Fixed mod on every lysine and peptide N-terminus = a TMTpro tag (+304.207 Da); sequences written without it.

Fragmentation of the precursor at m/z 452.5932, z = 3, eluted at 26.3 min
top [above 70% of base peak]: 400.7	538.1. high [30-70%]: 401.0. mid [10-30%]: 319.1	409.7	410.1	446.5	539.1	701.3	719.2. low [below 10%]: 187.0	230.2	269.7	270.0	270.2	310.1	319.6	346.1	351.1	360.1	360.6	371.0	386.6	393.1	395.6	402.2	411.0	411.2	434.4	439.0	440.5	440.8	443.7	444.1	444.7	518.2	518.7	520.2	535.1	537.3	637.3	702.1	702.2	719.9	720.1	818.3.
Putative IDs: {"DDPSVSK": 0.85, "anything else": 0.15}
PTMs: only the fixed ones | Calculated mass: 1354.7589 Da | Mass error: -0.9 ppm | Bonds covered: 3 of 6 | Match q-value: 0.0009 | From protein: Immunoglobulin G-binding protein A (spa, P38507) | Location: 305-311 | Species: Staphylococcus aureus | Precursor neutral mass: 1354.758 Da | Order taken from the database: D1-D2, P3-S4, S6-K7
Labelled peaks:
mz,ion
538.1,y2 +SK
269.7,y2^2+
319.1,y3^2+ +V
535.1,b2 +DD
719.2,b4 +PS
360.1,b4^2+
818.3,b5 +V
409.7,b5^2+
701.3,b4-H2O
351.1,b4-H2O^2+
400.7,b5-H2O^2+
444.1,b6-H2O^2+
446.5,p-H2O^3+
539.1,y2 13C

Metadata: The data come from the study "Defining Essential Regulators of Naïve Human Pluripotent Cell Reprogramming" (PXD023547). In terms of species, the sample is from Homo sapiens. The sample: material: pluripotent stem cell chromatin; extract: anti-PCGF3+5 chromatin immunoprecipitation (RIME). enzyme=trypsin. Measured on Orbitrap Fusion Lumos (CID). Fragment m/z values are accurate only to about 0.5.